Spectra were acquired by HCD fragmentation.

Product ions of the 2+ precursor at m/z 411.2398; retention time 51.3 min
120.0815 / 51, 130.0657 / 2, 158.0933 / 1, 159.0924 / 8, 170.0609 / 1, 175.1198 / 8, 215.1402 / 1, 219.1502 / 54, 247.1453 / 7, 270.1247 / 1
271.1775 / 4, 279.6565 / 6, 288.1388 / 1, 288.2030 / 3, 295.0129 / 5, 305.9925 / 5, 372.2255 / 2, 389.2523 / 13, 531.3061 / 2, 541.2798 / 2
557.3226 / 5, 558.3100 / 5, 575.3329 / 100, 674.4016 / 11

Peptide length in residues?
It has 6 residues.

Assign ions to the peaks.
175.1198,y1
288.2030,y2
389.2523,y3
575.3329,y4
674.4016,y5
247.1453,b2
158.0933,y1-NH3
271.1775,y2-NH3
372.2255,y3-NH3
557.3226,y4-H2O
558.3100,y4-NH3
279.6565,y4-NH3 2+
219.1502,a2
215.1402,int TL
120.0815,F immonium
159.0924,W immonium

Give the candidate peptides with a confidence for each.
FVWTLR 99%

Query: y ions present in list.
y1, y2, y3, y4 and y5.

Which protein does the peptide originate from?
Guanylate-binding protein 1 (GBP1, P32455), residues 178 to 183; number of other genes with the same peptide: 2.

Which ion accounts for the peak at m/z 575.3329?
m/z 575.3329 is assigned as y4, that is, the last 4 residues (WTLR), charge 1+.

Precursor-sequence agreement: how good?
By calculation the m/z is 411.2371, which means an error of +6.7 ppm.